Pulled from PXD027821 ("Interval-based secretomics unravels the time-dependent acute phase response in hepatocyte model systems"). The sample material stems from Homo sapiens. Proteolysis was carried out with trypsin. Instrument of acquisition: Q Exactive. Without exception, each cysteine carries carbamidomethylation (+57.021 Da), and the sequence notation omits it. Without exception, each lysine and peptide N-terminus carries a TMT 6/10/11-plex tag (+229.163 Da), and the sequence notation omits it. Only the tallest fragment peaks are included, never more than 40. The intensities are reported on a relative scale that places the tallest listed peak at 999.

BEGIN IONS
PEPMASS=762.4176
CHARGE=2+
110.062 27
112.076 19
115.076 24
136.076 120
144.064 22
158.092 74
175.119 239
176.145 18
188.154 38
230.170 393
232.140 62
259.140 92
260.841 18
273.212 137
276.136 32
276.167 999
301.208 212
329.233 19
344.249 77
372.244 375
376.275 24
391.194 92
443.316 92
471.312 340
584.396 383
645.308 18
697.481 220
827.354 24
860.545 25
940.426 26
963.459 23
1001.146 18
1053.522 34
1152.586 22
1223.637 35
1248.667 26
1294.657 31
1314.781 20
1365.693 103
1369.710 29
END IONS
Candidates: {"AAVLIYASDDTR": 0.99}
Mods: only the fixed ones
Theoretical neutral mass: 1522.8194 Da
Intensity explained: 88%
Bonds covered: 9 of 11
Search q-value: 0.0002
Organism: Homo sapiens
Observed mass: 1522.821 Da
Order taken from the database: A7-D9
Identified fragments: 276.167 is y2, 230.170 is whole tag, 584.396 is b4, 372.244 is b2, 471.312 is b3, 175.119 is y1, 697.481 is b5, 301.208 is b1, 273.212 is a1, 136.076 is immonium Y, 443.316 is a3, 391.194 is y3, 259.140 is y2-17, 344.249 is a2, 158.092 is y1-17, 1223.637 is y11, 1053.522 is y9, 1248.667 is b10, 860.545 is b6, 827.354 is y7, 1152.586 is y10